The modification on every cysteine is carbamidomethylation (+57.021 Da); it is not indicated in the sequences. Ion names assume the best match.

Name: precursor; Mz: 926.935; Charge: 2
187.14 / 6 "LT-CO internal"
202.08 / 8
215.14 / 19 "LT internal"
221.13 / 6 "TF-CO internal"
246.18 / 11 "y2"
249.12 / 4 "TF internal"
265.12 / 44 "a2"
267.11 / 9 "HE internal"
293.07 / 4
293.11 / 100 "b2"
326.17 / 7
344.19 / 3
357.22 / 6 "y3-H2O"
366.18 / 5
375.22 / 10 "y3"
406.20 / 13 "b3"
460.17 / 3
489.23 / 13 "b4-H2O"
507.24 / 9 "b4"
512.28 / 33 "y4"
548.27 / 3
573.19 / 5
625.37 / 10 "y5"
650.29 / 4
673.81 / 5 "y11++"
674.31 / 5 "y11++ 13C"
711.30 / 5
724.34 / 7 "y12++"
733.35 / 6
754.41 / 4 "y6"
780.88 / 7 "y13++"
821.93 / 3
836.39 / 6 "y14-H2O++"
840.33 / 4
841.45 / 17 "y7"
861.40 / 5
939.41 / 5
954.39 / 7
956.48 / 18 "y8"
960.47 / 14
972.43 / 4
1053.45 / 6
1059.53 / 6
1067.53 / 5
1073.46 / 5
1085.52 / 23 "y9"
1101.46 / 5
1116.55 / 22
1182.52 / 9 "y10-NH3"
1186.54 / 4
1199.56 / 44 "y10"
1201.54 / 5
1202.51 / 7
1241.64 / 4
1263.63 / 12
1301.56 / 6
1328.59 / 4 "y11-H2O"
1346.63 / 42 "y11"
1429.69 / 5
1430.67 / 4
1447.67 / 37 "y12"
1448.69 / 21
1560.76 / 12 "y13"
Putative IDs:
* YELTFNEDSEIHEVK, 0.99
Modifications: none | Matched intensity: 72% | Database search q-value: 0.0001 | Stretches of unproven order: Y1-E2, V14-K15

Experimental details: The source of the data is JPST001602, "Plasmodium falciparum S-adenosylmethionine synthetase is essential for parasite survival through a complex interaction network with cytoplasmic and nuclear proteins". Experimental condition: organism: Plasmodium falciparum; strain: NF54; extract: streptavidin pull-down of biotinylated proteins; method: nanoLC-MS/MS Orbitrap Exploris 480 DDA positive mode. Digestion was done with trypsin. These are HCD spectra.